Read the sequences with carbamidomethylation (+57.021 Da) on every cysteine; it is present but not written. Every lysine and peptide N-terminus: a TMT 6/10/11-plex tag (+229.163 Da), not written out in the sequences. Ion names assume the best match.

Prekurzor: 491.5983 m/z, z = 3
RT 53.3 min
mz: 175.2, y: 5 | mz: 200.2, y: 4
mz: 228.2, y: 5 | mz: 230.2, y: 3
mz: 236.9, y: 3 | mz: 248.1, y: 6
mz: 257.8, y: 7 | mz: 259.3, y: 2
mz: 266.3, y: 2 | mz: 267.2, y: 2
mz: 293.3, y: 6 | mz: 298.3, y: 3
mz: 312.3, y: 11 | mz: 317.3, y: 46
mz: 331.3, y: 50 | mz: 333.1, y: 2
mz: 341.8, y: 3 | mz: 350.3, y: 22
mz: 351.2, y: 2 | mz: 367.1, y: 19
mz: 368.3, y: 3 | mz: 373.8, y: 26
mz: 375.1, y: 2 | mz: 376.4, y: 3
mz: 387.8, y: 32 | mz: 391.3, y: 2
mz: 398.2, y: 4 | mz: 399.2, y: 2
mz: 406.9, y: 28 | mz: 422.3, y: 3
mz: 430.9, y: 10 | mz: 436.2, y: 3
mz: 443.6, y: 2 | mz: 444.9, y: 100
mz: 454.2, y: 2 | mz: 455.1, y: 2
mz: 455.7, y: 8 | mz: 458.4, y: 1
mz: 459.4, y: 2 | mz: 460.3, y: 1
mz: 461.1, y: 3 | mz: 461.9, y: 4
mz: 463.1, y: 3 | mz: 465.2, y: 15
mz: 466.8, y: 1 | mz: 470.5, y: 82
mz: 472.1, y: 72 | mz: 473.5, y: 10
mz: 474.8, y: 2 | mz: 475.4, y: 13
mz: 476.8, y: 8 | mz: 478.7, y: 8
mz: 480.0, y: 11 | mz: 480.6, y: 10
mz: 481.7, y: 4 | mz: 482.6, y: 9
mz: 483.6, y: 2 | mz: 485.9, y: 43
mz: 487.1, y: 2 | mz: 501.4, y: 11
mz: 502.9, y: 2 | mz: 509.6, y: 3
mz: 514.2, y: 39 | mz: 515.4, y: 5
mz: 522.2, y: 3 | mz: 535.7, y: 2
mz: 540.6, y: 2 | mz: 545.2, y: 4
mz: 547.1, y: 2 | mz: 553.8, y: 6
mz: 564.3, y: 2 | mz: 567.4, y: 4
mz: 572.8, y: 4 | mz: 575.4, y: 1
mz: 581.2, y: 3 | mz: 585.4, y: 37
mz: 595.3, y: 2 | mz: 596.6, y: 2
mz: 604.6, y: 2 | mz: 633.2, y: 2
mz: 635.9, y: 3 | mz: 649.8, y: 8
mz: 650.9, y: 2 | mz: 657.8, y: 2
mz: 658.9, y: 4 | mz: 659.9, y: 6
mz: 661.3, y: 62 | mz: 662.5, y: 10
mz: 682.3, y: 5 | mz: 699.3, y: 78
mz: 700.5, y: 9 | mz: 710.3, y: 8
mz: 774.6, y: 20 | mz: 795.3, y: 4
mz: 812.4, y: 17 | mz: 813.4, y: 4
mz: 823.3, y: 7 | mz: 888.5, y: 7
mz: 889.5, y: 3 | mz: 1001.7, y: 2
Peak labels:
- 175.2: y(1)
- 312.3: y(2)
- 331.3: b(3)^2+
- 350.3: y(5)^2+
- 367.1: b(1)
- 368.3: b(1) isotope
- 387.8: b(4)^2+
- 406.9: y(6)^2+
- 444.9: b(5)^2+
- 472.1: y(3)
- 480.0: y(7)^2+
- 485.9: parent-H2O^3+
- 501.4: b(6)^2+
- 514.2: b(2)
- 515.4: b(2) isotope
- 553.8: y(8)^2+
- 649.8: b(8)^2+
- 661.3: b(3)
- 662.5: b(3) isotope
- 699.3: y(5)
- 700.5: y(5) isotope
- 812.4: y(6)
- 813.4: y(6) isotope
- 888.5: b(5)
- 889.5: b(5) isotope
- 1001.7: b(6)
Sequence: HFFINICHR
P(correct): 0.99
Other contenders: n/a
Modifications: only the fixed ones
Calculated monoisotopic mass: 1471.7710 Da
Intensity explained: 58%
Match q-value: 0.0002
Protein match: Cation-independent mannose-6-phosphate receptor (IGF2R, P11717)
Residues: 513-521
Organism: Homo sapiens
Precursor neutral mass: 1471.773 Da

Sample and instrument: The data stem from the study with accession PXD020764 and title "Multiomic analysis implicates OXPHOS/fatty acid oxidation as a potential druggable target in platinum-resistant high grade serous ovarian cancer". Sampled organism(s): Homo sapiens. Conditions of this sample: material: cells; health: high grade serous ovarian cancer; extract: acetyl-lysine peptide enrichment (acetylome); multiplexed conditions: cell line pairs (platinum-sensitive and resistant), carboplatin 8 h, 24 h or vehicle, plus bridge channel. Peptides were produced with trypsin as the protease. Note that the data were acquired on Orbitrap Fusion with CID fragmentation. Fragment masses are of low resolution, good to about 0.5 m/z.